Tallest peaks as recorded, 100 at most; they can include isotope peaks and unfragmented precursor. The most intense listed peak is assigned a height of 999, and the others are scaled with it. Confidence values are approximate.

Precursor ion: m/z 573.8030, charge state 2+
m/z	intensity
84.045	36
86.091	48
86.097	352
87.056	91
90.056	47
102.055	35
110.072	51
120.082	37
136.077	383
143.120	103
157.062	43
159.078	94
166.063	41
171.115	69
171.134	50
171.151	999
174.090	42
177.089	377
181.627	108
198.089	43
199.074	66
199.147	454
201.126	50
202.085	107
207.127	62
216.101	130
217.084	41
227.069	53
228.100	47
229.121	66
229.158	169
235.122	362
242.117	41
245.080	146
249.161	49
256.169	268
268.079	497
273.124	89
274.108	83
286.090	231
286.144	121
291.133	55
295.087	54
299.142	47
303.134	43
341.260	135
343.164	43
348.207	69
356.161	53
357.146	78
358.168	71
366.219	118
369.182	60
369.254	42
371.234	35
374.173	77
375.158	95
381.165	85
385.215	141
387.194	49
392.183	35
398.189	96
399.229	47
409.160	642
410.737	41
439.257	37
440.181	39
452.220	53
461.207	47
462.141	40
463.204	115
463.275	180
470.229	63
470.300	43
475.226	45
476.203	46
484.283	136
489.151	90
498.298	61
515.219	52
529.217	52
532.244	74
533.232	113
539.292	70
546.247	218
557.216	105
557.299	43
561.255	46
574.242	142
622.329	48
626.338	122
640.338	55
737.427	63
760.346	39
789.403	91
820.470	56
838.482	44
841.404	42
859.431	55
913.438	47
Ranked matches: {"VVGIDLGTTNSA": "99%"}
Intensity explained: 38%; Cleavage: one end was not made by the enzyme
Identified fragments:
- 86.10: immonium L/I
- 87.06: immonium N
- 90.06: y(1)
- 159.08: y(2)-H2O
- 171.15: a(2)
- 177.09: y(2)
- 199.15: b(2)
- 256.17: b(3)
- 273.12: y(3)-H2O
- 274.11: y(3)-NH3
- 286.14: internal GID
- 291.13: y(3)
- 303.13: internal TNS
- 341.26: a(4)
- 369.25: b(4)
- 374.17: y(4)-H2O
- 375.16: y(4)-NH3
- 385.22: internal VGID
- 387.19: internal DLGT
- 392.18: y(4)
- 399.23: internal GIDL
- 476.20: y(5)-NH3
- 484.28: b(5)
- 532.24: y(6)-H2O
- 533.23: y(6)-NH3
- 737.43: b(8)-H2O
- 838.48: b(9)-H2O

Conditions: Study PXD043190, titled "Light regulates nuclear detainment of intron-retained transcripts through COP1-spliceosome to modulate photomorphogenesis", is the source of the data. The sample was prepared from Arabidopsis thaliana. Experimental condition: genotype: DCS2 overexpression (YFP tag); treatment: immunoprecipitation bait DCS2 (YFP tag). Digestion was done with trypsin. The mass spectrometer used was Orbitrap Fusion, with HCD as the fragmentation method.